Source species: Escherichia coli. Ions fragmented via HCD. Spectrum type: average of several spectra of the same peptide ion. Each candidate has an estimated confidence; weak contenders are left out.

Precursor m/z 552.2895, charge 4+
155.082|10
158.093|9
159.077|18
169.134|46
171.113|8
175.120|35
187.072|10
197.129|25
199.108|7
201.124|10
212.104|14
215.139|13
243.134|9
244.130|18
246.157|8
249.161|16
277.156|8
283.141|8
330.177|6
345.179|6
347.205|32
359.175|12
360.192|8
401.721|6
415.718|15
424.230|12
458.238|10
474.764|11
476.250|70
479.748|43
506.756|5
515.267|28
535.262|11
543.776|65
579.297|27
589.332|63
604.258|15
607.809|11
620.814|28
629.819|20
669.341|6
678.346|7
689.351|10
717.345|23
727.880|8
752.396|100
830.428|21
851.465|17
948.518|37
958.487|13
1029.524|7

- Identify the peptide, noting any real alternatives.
  SNHHGALLQAGATPVYLETAR, firm

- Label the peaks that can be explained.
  {"158.093": "y1-NH3", "169.134": "int PV-CO", "171.113": "int TP-CO", "175.120": "y1", "197.129": "int PV", "199.108": "int TP", "215.139": "int LE-CO", "243.134": "int LE", "246.157": "y2", "249.161": "int YL-CO", "277.156": "int YL", "330.177": "y3-NH3", "347.205": "y3", "359.175": "b7++", "360.192": "int PVY", "415.718": "b8++", "458.238": "y4-H2O", "474.764": "y8++", "476.250": "y4", "479.748": "b9++", "506.756": "b10-NH3++", "515.267": "b10++", "535.262": "b11-NH3++", "543.776": "b11++", "579.297": "b12++", "589.332": "y5", "604.258": "b6", "620.814": "b13-H2O++", "629.819": "b13++", "669.341": "b14-H2O++", "678.346": "b14++", "689.351": "a7", "717.345": "b7", "727.880": "b15++", "752.396": "y6", "830.428": "b8", "851.465": "y7", "948.518": "y8", "958.487": "b9", "1029.524": "b10"}